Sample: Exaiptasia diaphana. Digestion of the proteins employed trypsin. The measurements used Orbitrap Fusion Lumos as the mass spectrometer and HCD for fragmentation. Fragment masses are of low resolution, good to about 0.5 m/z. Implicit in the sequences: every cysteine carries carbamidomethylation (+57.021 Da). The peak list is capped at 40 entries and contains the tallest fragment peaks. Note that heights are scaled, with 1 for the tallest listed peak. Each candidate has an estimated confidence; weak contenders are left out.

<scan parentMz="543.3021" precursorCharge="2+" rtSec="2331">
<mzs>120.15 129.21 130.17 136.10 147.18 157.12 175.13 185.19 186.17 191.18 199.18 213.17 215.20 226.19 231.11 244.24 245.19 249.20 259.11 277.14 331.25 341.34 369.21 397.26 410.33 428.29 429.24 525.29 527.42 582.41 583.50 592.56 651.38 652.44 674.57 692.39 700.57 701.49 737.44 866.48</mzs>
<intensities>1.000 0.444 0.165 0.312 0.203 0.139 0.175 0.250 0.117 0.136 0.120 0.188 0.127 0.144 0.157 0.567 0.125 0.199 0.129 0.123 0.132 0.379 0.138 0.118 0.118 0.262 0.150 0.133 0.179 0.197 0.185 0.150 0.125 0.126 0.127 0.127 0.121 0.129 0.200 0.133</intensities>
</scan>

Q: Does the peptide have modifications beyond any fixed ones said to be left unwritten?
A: No, none.

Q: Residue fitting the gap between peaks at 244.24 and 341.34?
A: The difference is 97.10, which corresponds to proline (P), residue mass 97.05.

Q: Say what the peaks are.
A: 147.18 is y_1; 244.24 is y_2; 341.34 is y_3; 525.29 is y_5; 582.41 is y_6; 277.14 is b_2; 129.21 is y_1-H2O; 226.19 is y_2-H2O; 259.11 is b_2-H2O; 249.20 is a_2

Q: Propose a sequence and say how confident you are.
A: FENLGIAPPK (very strong)

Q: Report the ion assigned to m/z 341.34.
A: You are looking at y_3 at m/z 341.34, which corresponds to the last 3 residues (PPK), charge 1+.